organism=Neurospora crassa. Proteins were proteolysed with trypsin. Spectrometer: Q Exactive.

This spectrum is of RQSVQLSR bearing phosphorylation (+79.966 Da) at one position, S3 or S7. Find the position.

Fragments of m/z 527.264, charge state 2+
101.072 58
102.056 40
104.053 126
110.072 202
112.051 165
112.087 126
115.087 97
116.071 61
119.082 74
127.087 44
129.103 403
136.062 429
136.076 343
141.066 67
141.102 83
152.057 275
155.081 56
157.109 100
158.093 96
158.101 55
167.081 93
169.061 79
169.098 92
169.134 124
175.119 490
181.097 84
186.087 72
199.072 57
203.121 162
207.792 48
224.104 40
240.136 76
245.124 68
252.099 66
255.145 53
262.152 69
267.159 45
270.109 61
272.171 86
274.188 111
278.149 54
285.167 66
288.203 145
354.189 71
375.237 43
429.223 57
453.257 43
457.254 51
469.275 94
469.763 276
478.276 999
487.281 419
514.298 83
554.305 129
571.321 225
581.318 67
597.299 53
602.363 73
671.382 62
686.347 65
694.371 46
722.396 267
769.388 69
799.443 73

The modification lies on S3, hence RQS[Phospho]VQLSR. Modification at S3 explains y2 at 262.152, y3 at 375.237 and y5 at 602.363; modification at S7 does not.

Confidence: 99%
Fragment ions: y1 = 175.119; y2 = 262.152; y3 = 375.237; y5 = 602.363; b2 = 285.167; y1-H2O = 157.109; y1-NH3 = 158.093; y2-NH3 = 245.124; y6-H3PO4 = 671.382; y7-H3PO4 = 799.443; b2-H2O = 267.159; b3-H3PO4 = 354.189; b4-H3PO4 = 453.257; b5-H3PO4 = 581.318; precursor-H3PO4^2 = 478.276; imm. Q = 101.072; imm. R-NH3 = 112.087